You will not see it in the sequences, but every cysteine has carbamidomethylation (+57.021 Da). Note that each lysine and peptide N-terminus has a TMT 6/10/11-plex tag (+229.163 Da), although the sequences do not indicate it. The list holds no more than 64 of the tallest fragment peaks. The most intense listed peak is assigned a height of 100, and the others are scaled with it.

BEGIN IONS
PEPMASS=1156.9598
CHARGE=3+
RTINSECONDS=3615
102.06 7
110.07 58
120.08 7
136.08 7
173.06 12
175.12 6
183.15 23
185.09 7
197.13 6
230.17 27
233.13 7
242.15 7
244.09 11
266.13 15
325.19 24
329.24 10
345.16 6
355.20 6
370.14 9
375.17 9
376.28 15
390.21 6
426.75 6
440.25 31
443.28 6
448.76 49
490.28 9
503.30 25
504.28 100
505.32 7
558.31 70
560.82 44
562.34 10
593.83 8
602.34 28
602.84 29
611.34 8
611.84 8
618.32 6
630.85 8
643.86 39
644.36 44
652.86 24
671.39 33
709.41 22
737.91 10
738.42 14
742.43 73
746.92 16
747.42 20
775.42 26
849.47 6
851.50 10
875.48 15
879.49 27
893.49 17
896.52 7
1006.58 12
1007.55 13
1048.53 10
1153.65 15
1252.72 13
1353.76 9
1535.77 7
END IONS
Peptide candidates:
#1 VNDLAHQLTTLGIQLSPYNLSTLEDLNTR (near certain, 99%)
Molecular formula: C149[13C]4H251N40[15N]O50; Theoretical neutral mass: 3467.8463 Da; Intensity explained: 65%; Bonds covered: 16 of 28; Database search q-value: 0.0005; Protein: Dystrophin (Dmd, P11531); Position in protein: 2988-3016
Assignments: imm. E at 102.06 | imm. H at 110.07 | imm. Y at 136.08 | y(1)+ at 175.12 | internal-SP at 185.09 | intact tag at 230.17 | internal-QL at 242.15 | internal-HQ at 266.13 | b(1)+ at 329.24 | internal-PYN at 375.17 | y(3)+ at 390.21 | b(6)++ at 440.25 | b(2)+ at 443.28 | y(4)+ at 503.30 | b(7)++ at 504.28 | b(3)+ at 558.31 | b(8)++ at 560.82 | b(9)-H2O++ at 602.34 | b(9)-H2O++ isotope at 602.84 | b(9)++ at 611.34 | b(9)++ isotope at 611.84 | y(5)+ at 618.32 | b(10)-H2O++ at 652.86 | b(4)+ at 671.39 | b(11)-H2O++ at 709.41 | b(12)-H2O++ at 737.91 | b(12)-H2O++ isotope at 738.42 | b(5)+ at 742.43 | b(12)++ at 746.92 | b(12)++ isotope at 747.42 | a(6)+ at 851.50 | b(6)+ at 879.49 | b(7)+ at 1007.55 | y(9)+ at 1048.53 | y(13)+ at 1535.77

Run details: Source species: Mus musculus. The sample: strain: C57BL/6 background; material: tibialis anterior muscle; health: mixed: healthy and Duchenne muscular dystrophy models; multiplexed genotypes: wild type, mdx, mdx52 (3 mice each); fraction: IEF fraction 49. The peptides result from digestion with trypsin. MS2 spectra: HCD, acquired on Q Exactive.